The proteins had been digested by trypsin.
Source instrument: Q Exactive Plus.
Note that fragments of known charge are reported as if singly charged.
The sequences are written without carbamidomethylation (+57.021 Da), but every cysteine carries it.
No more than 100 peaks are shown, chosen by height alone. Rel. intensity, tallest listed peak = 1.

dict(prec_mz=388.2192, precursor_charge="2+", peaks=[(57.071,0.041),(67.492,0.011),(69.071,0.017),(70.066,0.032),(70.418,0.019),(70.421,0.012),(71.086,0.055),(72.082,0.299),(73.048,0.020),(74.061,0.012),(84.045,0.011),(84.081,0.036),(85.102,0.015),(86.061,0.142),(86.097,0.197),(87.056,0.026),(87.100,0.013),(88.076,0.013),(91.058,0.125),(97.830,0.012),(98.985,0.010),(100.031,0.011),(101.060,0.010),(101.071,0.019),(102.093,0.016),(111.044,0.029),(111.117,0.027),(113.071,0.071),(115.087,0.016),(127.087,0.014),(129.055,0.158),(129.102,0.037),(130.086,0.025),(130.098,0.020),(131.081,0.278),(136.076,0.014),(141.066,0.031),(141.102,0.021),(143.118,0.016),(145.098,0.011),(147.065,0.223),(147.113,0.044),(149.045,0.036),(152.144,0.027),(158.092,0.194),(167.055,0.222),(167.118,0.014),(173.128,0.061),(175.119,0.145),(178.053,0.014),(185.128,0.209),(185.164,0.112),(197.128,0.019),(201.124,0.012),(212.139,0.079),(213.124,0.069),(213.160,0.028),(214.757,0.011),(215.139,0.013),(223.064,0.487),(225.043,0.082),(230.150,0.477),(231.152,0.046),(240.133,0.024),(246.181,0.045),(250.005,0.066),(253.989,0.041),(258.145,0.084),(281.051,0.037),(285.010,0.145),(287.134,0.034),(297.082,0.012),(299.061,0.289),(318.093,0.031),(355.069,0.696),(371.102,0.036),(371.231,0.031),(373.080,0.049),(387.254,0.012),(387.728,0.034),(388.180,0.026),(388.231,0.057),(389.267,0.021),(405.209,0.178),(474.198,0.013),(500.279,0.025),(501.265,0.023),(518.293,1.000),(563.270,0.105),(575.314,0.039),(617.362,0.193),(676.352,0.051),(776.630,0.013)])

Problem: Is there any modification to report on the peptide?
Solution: The answer is no.

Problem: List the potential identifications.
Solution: VSALETR
P(correct): 85%
Close rivals: n/a

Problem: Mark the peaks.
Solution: V immonium = 72.08 | T immonium = 74.06 | E-18 immonium = 84.05 | L/I immonium = 86.10 | L/I immonium+i = 87.10 | y1-17 = 158.09 | y1 = 175.12 | a3 = 230.15 | a3+i = 231.15 | b3-18 = 240.13 | b3 = 258.15 | b4 = 371.23 | y3 = 405.21 | b5 = 500.28 | y4-17 = 501.27 | y4 = 518.29 | y6 = 676.35

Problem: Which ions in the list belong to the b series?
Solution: b3, b4 and b5.

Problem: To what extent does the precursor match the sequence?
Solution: Referenced to the computed m/z of 388.2191, the error is +0.4 ppm.

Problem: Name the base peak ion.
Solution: At m/z 518.293 the ion is y4, which denotes the last 4 residues (LETR), charge 1+.

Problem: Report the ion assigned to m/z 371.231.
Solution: m/z 371.231 is assigned as b4, that is, the first 4 residues (VSAL), charge 1+.